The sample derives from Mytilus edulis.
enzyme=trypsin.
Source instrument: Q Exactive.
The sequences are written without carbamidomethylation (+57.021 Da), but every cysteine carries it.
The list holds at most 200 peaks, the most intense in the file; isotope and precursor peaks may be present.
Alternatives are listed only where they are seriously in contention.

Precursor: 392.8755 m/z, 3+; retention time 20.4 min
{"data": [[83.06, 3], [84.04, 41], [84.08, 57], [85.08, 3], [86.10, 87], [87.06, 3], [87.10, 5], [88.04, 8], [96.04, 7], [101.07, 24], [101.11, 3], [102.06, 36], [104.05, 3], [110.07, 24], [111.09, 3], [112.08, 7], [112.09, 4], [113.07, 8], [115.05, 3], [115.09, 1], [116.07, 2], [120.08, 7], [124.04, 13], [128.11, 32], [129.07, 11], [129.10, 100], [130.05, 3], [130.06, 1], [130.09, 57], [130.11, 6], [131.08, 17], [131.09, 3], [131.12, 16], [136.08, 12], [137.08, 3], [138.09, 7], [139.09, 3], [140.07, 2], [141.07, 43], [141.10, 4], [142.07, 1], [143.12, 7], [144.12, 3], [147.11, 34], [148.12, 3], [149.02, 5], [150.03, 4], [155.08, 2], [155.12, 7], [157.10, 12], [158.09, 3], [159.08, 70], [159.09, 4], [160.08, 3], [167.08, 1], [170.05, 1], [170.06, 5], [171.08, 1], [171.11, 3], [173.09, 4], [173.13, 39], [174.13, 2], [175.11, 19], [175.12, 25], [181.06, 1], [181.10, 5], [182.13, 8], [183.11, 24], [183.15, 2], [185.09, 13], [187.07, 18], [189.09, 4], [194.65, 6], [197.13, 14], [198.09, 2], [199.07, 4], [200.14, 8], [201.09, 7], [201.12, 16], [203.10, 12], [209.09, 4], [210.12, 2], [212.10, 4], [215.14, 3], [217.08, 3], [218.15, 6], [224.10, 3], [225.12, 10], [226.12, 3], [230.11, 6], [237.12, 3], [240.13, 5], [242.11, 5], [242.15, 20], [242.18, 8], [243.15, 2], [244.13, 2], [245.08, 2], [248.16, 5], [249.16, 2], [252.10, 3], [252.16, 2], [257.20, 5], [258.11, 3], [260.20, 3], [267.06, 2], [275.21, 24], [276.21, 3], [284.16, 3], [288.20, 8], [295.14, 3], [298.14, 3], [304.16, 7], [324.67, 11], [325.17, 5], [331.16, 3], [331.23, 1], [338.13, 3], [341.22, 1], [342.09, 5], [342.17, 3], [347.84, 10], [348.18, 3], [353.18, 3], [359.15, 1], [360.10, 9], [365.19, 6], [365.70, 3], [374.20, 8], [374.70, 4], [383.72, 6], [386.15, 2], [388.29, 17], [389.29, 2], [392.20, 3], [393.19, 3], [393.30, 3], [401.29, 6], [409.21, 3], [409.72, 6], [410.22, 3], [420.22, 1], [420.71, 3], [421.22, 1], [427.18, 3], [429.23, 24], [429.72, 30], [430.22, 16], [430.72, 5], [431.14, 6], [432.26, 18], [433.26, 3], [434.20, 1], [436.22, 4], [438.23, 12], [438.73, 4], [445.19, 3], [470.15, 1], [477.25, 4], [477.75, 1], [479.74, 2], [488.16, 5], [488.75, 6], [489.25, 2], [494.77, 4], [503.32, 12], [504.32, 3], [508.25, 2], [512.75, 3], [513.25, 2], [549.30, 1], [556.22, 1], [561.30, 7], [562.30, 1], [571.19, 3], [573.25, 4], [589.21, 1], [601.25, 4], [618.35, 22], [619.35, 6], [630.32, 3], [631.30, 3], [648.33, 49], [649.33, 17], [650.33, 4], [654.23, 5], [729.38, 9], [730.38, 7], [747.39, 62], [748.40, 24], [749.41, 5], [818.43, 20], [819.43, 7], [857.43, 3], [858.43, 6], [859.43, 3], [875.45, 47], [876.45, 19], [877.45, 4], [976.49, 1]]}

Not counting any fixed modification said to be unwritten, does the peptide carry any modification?
The answer is no.

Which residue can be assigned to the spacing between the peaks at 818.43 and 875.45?
The gap is 57.02, which matches glycine (G), residue mass 57.02.

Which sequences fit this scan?
VTTGAEDDLKK (confidence 99%)

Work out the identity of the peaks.
y1 = 147.11 | y2 = 275.21 | y3 = 388.29 | y3²⁺ = 194.65 | y4 = 503.32 | y4²⁺ = 252.16 | y5 = 618.35 | y6 = 747.39 | y6²⁺ = 374.20 | y7 = 818.43 | y7²⁺ = 409.72 | y8 = 875.45 | y8²⁺ = 438.23 | y9 = 976.49 | y9²⁺ = 488.75 | b2 = 201.12 | y1-H2O = 129.10 | y1-NH3 = 130.09 | y2-H2O = 257.20 | y6-H2O = 729.38 | y6-H2O²⁺ = 365.19 | y8-H2O = 857.43 | y8-NH3 = 858.43 | y8-H2O²⁺ = 429.23 | y9-H2O²⁺ = 479.74 | b2-H2O = 183.11 | b3-H2O = 284.16 | a2 = 173.13 | int(TGA-H2O) = 212.10 | int(TGA) = 230.11 | int(GAE) = 258.11 | int(TTGA) = 331.16 | int(EDD-H2O) = 342.09 | int(TGAE) = 359.15 | int(EDD) = 360.10 | int(AEDD) = 431.14 | E-H2O immonium = 84.04 | K-NH3 immonium = 84.08 | L/I immonium = 86.10 | D immonium = 88.04 | K immonium = 101.11 | E immonium = 102.06 | K-NH3 immonium+i = 85.08 | L/I immonium+i = 87.10 | y1-NH3+i = 131.09 | y1+i = 148.12 | a2+i = 174.13 | y2+i = 276.21 | y6²⁺+i = 374.70 | y3+i = 389.29 | y7²⁺+i = 410.22 | y8²⁺+i = 438.73 | y9²⁺+i = 489.25 | y4+i = 504.32 | y5+i = 619.35 | y6-H2O+i = 730.38 | y6+i = 748.40 | y7+i = 819.43 | y8-NH3+i = 859.43 | y8+i = 876.45 | y8+2i = 877.45

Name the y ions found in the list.
y1, y2, y3, y4, y5, y6, y7, y8 and y9.

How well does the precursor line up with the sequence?
We calculate m/z 392.8751, so the error is +1.1 ppm.

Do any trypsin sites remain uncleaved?
Total missed: 1 (after K10).